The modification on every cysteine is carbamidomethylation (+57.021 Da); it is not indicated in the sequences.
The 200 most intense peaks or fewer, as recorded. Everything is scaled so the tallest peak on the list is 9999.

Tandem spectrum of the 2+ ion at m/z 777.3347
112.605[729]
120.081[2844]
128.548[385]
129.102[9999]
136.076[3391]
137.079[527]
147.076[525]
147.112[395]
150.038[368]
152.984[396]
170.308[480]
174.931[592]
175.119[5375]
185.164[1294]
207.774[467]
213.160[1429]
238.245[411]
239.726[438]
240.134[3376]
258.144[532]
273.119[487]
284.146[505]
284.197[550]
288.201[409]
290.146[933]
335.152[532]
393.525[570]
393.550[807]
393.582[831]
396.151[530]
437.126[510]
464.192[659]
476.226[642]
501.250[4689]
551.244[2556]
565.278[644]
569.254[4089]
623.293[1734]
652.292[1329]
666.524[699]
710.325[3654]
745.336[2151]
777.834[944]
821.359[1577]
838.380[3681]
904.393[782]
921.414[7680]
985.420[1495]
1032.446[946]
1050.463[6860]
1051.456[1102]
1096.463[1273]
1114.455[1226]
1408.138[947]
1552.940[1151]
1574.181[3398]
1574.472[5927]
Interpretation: [-17.0265]-QAEKEM[+15.9949]QSFWDR
Certainty: 99%
Could also be: none found
Mods: cyclisation to pyroglutamate on the N-terminus and oxidation on M6 | Error: -4.4 ppm | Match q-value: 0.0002
What each peak is:
mz,ion
175.119,y1
290.146,y2
476.226,y3
623.293,y4
710.325,y5
838.380,y6
985.420,y7
1114.455,y8
569.254,b5
273.119,y2-NH3
821.359,y6-NH3
921.414,y7-CH4SO
1050.463,y8-CH4SO
1096.463,y8-H2O
551.244,b5-H2O
652.292,b6-CH4SO
745.336,prec-CH4SO 2+
120.081,F immonium

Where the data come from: The sample originates from Schistosoma mansoni. Enzyme used for proteolysis: trypsin. The instrument in this experiment was Q Exactive HF.